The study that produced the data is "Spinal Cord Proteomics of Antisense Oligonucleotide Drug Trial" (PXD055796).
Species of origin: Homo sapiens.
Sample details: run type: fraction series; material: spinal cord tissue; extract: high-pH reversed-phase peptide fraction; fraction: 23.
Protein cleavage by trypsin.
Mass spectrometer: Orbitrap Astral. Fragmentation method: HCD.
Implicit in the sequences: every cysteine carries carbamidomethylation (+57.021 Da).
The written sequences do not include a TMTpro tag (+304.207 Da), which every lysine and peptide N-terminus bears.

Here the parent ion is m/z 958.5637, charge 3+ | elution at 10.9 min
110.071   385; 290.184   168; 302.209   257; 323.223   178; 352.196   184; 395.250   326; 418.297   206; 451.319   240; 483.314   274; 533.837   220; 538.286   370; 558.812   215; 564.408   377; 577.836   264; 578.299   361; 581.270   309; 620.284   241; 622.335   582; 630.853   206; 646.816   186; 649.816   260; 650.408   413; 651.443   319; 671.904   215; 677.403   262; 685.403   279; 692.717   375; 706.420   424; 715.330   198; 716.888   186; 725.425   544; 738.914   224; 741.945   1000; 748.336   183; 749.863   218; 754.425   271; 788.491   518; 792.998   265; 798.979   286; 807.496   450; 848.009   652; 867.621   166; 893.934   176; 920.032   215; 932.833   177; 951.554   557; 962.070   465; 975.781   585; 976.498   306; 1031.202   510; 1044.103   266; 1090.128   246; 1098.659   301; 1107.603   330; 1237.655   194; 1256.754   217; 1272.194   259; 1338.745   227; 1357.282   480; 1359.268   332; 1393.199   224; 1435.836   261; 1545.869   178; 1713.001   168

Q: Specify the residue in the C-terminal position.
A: K (lysine).

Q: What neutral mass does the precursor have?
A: 2872.669 Da, obtained as 3 × (m/z − 1.00728).

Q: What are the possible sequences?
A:
#1 IKDEFQLLQAQYHSLK - 0.99

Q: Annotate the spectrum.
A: 110.071 [Imm-H] | 418.297 [b1] | 451.319 [y1] | 483.314 [b3++] | 564.408 [y2] | 630.853 [y8-H2O++] | 651.443 [y3] | 685.403 [b6++] | 741.945 [b7++] | 788.491 [y4] | 951.554 [y5] | 962.070 [b11++]

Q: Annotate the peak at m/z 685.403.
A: mz=685.403; ion=b6++; description=the first 6 residues (IKDEFQ), charge 2+